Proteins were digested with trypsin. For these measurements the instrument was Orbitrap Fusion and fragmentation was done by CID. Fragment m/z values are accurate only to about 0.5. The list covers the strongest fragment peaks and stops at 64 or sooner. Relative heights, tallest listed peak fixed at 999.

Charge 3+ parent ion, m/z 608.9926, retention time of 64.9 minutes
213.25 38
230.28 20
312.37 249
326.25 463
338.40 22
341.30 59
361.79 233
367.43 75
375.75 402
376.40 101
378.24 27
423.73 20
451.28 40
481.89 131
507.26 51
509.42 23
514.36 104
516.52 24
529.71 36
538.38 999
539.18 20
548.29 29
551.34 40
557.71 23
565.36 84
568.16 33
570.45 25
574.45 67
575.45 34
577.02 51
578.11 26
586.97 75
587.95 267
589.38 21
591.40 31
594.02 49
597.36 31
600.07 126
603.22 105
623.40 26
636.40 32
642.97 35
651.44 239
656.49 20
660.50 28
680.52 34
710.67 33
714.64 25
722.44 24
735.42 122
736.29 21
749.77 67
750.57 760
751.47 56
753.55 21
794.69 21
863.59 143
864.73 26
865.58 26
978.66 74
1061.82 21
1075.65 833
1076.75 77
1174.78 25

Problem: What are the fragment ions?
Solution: 338.40 is y2 +YR | 451.28 is y3 +I | 565.36 is y4 +N | 735.42 is y6 +GI | 863.59 is y7 +Q | 978.66 is y8 +D | 1075.65 is y9 +P | 538.38 is y9++ | 1174.78 is y10 +V | 587.95 is y10++ | 656.49 is y11++ +H | 367.43 is b1 +(tmt)-H | 514.36 is b2 +F | 651.44 is b3 +H | 326.25 is b3++ | 750.57 is b4 +V | 375.75 is b4++ | 481.89 is b6++ +PD | 574.45 is b8++ +QG | 660.50 is y5-H2O | 623.40 is a3 | 603.22 is parent-H2O+++ | 736.29 is y6 13C | 751.47 is b4 13C | 864.73 is y7 13C | 1076.75 is y9 13C

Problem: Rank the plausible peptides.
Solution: (tmt)-HFHVPDQGINIYR, probability 99%

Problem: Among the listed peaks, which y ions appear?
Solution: y2, y3, y4, y6, y7, y8, y9, y10 and y11.

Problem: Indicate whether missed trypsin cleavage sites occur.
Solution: There are none.